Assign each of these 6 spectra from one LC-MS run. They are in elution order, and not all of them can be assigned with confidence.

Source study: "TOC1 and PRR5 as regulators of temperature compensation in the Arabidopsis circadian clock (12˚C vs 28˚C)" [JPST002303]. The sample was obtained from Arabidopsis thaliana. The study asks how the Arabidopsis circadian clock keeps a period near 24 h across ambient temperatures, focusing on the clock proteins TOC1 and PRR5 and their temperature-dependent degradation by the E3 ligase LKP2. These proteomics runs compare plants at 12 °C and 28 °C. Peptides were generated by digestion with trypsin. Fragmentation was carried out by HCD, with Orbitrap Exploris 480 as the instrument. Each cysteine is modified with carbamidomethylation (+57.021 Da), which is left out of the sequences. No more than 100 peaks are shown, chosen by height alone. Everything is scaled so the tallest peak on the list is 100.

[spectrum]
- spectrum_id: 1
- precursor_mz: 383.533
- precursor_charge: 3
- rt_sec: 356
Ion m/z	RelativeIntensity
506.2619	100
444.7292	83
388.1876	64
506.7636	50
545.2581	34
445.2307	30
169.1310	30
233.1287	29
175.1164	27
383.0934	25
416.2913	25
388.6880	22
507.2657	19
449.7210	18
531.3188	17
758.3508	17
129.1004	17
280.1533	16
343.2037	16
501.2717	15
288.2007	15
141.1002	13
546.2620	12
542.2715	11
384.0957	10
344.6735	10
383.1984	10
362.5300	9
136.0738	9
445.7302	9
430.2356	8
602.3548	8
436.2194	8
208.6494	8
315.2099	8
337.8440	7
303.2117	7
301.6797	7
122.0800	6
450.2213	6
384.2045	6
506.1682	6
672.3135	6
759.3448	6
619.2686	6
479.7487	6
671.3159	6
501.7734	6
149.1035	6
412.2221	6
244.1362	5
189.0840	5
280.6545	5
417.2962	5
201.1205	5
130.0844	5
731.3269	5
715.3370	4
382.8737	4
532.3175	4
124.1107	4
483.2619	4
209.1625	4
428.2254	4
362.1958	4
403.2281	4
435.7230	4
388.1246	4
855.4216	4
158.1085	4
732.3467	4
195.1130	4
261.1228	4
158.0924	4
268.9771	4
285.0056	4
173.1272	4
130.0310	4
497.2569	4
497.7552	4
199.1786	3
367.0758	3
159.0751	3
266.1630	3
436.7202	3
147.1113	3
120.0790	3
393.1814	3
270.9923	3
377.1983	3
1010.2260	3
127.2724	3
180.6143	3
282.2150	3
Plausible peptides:
1) M[+15.9949]IISENNRR (0.98)
Chemical formula: C45H81N17O16S
Explained intensity: 34%
Measured neutral mass: 1147.577 Da
Marked peaks: 158.0924 y1-NH3, 175.1164 y1, 233.1287 a2, 261.1228 b2, 280.1533 y4 2+, 280.6545 y4 2+ isotope, 344.6735 y5 2+, 362.1958 precursor-CH4SO 3+, 388.1876 y6 2+, 388.6880 y6 2+ isotope, 428.2254 y3-NH3, 435.7230 y7-H2O 2+, 436.2194 y7-NH3 2+, 436.7202 y7-NH3 2+ isotope, 444.7292 y7 2+, 445.2307 y7 2+ isotope, 445.7302 y7 2+ 2nd isotope, 501.2717 y8 2+, 501.7734 y8 2+ isotope, 542.2715 y4-NH3, 671.3159 y5-NH3

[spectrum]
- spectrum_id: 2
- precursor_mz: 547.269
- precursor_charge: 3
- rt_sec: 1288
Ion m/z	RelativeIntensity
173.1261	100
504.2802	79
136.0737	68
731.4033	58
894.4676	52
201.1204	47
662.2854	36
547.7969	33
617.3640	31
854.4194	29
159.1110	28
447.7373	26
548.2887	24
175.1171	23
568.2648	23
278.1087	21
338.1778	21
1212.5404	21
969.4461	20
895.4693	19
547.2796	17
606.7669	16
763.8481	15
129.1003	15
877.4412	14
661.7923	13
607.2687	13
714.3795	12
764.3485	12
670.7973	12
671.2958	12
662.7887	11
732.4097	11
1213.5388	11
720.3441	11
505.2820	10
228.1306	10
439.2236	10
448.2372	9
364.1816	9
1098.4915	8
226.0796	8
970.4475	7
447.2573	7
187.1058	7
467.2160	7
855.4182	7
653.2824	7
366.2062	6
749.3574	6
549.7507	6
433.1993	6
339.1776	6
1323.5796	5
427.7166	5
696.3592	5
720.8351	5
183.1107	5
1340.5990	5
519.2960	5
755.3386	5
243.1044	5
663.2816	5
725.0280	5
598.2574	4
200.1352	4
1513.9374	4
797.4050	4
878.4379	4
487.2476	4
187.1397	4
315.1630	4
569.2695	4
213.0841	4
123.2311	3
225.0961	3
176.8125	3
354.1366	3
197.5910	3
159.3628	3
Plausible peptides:
1) ISVQNEDGTKTEYR (0.99)
Chemical formula: C68H110N20O27
Explained intensity: 53%
Measured neutral mass: 1638.785 Da
Marked peaks: 136.0737 Y immonium, 159.1110 internal SV-CO, 173.1261 a2, 175.1171 y1, 183.1107 b2-H2O, 187.1058 internal SV, 200.1352 internal VQ-CO, 201.1204 b2, 228.1306 internal VQ, 243.1044 internal QN, 315.1630 internal SVQ, 338.1778 y2, 339.1776 y2 isotope, 427.7166 y7 2+, 467.2160 y3, 549.7507 y9 2+, 568.2648 y4, 569.2695 y4 isotope, 598.2574 y10-NH3 2+, 606.7669 y10 2+, 607.2687 y10 2+ isotope, 661.7923 y11-H2O 2+, 662.2854 y11-NH3 2+, 662.7887 y11-NH3 2+ isotope, 670.7973 y11 2+, 671.2958 y11 2+ isotope, 696.3592 y5, 755.3386 y13-NH3 2+, 763.8481 y13 2+, 764.3485 y13 2+ isotope, 797.4050 y6, 854.4194 y7, 855.4182 y7 isotope, 969.4461 y8, 970.4475 y8 isotope, 1098.4915 y9, 1212.5404 y10, 1213.5388 y10 isotope, 1323.5796 y11-NH3, 1340.5990 y11
Likely co-fragmented peptide: SLYNLGGSKR (2+), giving 364.1816 b3, 504.2802 y5, 617.3640 y6, 731.4033 y7, 894.4676 y8

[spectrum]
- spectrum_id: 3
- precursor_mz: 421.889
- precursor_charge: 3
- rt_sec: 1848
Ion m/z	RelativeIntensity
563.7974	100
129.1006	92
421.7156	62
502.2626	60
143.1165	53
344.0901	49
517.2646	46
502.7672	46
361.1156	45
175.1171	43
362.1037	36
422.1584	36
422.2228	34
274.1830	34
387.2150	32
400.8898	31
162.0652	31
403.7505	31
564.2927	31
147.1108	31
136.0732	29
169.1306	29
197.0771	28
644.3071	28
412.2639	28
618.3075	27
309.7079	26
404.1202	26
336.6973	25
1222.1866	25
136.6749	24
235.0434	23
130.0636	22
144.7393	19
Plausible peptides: unknown
Measured neutral mass: 1262.645 Da

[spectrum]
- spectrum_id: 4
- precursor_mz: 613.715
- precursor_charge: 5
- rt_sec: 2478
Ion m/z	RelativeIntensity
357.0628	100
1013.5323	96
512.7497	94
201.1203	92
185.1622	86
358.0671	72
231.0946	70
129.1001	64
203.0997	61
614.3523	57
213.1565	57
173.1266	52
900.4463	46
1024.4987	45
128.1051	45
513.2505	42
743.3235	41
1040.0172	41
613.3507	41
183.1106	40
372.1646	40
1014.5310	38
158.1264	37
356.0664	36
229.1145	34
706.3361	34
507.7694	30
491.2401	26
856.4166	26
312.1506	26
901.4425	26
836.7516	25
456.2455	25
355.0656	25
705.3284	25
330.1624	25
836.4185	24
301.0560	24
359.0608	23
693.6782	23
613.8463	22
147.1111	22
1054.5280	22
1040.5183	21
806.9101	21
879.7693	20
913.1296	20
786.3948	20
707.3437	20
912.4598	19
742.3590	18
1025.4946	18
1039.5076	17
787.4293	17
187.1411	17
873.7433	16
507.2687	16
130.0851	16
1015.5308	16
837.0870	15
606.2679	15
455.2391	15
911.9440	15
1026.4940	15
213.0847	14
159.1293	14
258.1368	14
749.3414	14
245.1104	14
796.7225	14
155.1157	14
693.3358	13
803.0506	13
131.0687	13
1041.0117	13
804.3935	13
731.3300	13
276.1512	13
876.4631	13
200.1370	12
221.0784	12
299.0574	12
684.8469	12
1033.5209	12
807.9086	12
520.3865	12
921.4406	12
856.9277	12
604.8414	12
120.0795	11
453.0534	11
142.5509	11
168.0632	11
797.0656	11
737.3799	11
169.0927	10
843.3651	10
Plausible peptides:
1) VTEVETEAKPLLKEDRSDPAIHDSQEK (0.90)
Chemical formula: C130H214N36O49
Explained intensity: 33%
Measured neutral mass: 3063.539 Da
Marked peaks: 129.1001 y1-H2O, 130.0851 y1-NH3, 147.1111 y1, 173.1266 a2, 183.1106 b2-H2O, 201.1203 b2, 276.1512 y2, 312.1506 b3-H2O, 330.1624 b3, 372.1646 y6 2+, 491.2401 y4, 512.7497 y9 2+, 513.2505 y9 2+ isotope, 606.2679 y5, 743.3235 y6, 749.3414 y13 2+, 836.4185 y22 3+, 836.7516 y22 3+ isotope, 837.0870 y22 3+ 2nd isotope, 912.4598 y24 3+, 1024.4987 y9, 1025.4946 y9 isotope, 1026.4940 y9 2nd isotope, 1039.5076 y18 2+, 1040.0172 y18 2+ isotope, 1040.5183 y18 2+ 2nd isotope, 1041.0117 y18 2+ 3rd isotope

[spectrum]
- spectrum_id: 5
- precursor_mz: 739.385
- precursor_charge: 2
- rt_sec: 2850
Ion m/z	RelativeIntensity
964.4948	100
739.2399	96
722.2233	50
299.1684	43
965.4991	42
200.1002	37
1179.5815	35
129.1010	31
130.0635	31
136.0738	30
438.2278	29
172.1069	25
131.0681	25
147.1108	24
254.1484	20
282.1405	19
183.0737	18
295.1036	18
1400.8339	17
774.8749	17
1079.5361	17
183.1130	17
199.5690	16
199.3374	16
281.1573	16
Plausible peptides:
1) QAVTNPTNTIFGSK (0.90)
Chemical formula: C64H104N18O22
Explained intensity: 53%
Measured neutral mass: 1476.755 Da
Marked peaks: 129.1010 y1-H2O, 147.1108 y1, 172.1069 a2, 183.0737 b2-NH3, 200.1002 b2, 281.1573 b3-H2O, 282.1405 b3-NH3, 299.1684 b3, 438.2278 y4, 964.4948 y9, 965.4991 y9 isotope, 1179.5815 y11

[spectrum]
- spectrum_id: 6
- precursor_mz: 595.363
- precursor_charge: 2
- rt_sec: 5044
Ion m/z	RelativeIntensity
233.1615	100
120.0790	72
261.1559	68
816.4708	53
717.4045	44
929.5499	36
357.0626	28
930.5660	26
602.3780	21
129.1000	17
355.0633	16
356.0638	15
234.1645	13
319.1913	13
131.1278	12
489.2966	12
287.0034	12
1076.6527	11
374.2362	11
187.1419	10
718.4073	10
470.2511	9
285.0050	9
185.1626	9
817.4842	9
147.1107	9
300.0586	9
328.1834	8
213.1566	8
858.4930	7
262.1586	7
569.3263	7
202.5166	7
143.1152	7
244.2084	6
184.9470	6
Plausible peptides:
1) LFLVDLGLATK (0.99)
Chemical formula: C57H96N12O15
Explained intensity: 71%
Measured neutral mass: 1188.711 Da
Marked peaks: 120.0790 F immonium, 129.1000 y1-H2O, 147.1107 y1, 185.1626 internal LV-CO, 213.1566 internal LV, 233.1615 a2, 234.1645 a2 isotope, 261.1559 b2, 262.1586 b2 isotope, 319.1913 y3, 328.1834 internal LVD, 374.2362 b3, 489.2966 y5, 602.3780 y6, 717.4045 y7, 718.4073 y7 isotope, 816.4708 y8, 929.5499 y9